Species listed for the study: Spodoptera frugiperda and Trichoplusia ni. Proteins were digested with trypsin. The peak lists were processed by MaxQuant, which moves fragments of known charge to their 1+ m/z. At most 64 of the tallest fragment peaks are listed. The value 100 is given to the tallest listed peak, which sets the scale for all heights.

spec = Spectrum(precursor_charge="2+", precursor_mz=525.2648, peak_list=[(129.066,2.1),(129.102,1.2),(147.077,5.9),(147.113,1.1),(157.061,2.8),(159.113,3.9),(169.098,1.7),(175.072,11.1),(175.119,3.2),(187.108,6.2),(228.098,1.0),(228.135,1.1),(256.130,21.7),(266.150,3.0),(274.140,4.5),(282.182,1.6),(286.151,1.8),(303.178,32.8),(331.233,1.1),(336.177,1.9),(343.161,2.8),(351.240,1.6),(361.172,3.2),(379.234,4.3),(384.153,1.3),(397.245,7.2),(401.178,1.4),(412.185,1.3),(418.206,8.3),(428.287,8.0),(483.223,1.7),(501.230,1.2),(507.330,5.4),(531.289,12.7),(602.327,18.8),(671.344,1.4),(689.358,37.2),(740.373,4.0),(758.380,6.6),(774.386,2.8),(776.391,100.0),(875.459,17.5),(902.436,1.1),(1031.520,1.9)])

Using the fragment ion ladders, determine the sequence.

The precursor, m/z 525.2648 with charge state 2+, has neutral mass 1048.515 Da.

y series, C-terminal end first, starting from the mass of water plus a proton (19.018):
y1 175.119: +156.101 = R
y2 303.178: +128.059 = Q
y3 418.206: +115.028 = D
y4 531.289: +113.083 = L/I
y5 602.327: +71.038 = A
y6 689.358: +87.031 = S
y7 776.391: +87.033 = S
y8 875.459: +99.068 = V
From the last y ion to the whole peptide (MH+): 174.06 = a mass that would fit S + S

b series read N-terminus first; origin at a proton (1.007):
b2 175.072: +174.065 = a mass that would fit S + S
b3 274.140: +99.068 = V
b4 361.172: +87.032 = S

Sequence with mass gaps: (174.065 Da)VSSALDQR. Each L may be isoleucine.

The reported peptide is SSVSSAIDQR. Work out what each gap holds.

Gap 174.065 -> SS (174.064)
Peptide mass: 1048.515 Da (calculated).

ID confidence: 99%
Labelled peaks: y1 at 175.119 | y2 at 303.178 | y3 at 418.206 | y4 at 531.289 | y5 at 602.327 | y6 at 689.358 | y7 at 776.391 | y8 at 875.459 | b2 at 175.072 | b3 at 274.140 | b4 at 361.172 | y2-NH3 at 286.151 | y3-NH3 at 401.178 | y6-H2O at 671.344 | y6-H2O 2+ at 336.177 | y7-H2O at 758.380 | b2-H2O at 157.061 | b3-H2O at 256.130 | b4-H2O at 343.161 | b6-H2O at 501.230 | a2 at 147.077 | internal SV-CO at 159.113 | internal SV-H2O at 169.098 | internal SV at 187.108